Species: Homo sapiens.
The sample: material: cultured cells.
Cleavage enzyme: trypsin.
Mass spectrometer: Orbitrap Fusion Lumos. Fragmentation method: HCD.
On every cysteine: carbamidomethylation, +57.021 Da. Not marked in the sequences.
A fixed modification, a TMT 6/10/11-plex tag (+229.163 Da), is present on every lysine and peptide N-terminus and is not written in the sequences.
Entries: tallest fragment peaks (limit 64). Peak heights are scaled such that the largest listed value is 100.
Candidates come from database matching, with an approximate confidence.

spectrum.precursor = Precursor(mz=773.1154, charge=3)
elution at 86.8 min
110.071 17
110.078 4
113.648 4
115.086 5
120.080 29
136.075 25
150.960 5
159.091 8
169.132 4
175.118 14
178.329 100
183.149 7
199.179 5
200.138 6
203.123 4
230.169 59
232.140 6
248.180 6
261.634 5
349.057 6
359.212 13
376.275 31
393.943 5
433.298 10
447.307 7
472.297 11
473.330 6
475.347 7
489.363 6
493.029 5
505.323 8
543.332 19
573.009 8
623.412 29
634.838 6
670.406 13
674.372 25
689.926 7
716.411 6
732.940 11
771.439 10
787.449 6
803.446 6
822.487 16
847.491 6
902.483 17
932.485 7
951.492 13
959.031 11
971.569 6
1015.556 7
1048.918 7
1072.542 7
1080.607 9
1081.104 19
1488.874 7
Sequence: ELAMPGEDLKFNLILR (0.99)
Calculated monoisotopic mass: 2316.3281 Da
Precursor mass error: -1.6 ppm
Bonds covered: 9 of 15
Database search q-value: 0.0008
Peak labels:
120.080,imm. F
175.118,y1
230.169,tag ion
359.212,b1
472.297,b2
543.332,b3
623.412,y8 2+
674.372,b4
822.487,y12 2+
902.483,b12 2+
959.031,b13 2+
1015.556,b14 2+